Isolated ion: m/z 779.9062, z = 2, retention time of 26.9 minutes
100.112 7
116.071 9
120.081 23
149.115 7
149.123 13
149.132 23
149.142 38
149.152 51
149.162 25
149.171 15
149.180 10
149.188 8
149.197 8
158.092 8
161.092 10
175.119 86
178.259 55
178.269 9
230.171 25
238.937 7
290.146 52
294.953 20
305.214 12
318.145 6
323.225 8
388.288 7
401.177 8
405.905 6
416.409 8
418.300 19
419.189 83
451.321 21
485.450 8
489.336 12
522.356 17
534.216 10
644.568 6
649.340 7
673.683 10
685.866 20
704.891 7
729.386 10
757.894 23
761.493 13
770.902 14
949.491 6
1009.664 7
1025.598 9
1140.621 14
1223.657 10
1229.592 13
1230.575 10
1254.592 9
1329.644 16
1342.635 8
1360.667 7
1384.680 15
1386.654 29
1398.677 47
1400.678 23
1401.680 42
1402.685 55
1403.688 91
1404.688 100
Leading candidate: TSFGSLK[TMTpro]DEDR (confident, 99%)
Mods: a TMTpro tag on K7; Monoisotopic mass: 1557.7959 Da; Bonds covered: 7 of 10; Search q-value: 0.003; Organism: Mus musculus; Order not shown by the fragments: G4-K7
Assigned peaks: immonium F = 120.081, y1-NH3 = 158.092, a2 = 161.092, y1 = 175.119, y2 = 290.146, cleaved tag = 305.214, b3-H2O = 318.145, y3-H2O = 401.177, y3 = 419.189, y4 = 534.216, y9^2 = 685.866, y10^2 = 729.386, prec-H2O^2 = 770.902, y5-NH3 = 949.491, b7 = 1025.598, b8 = 1140.621, y8 = 1223.657

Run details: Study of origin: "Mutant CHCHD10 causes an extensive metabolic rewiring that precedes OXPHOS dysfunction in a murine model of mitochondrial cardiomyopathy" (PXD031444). Species sampled: Mus musculus. Experimental condition: material: heart. The enzyme used for digestion was trypsin. Fragmentation by HCD; spectra measured on Orbitrap Fusion Lumos.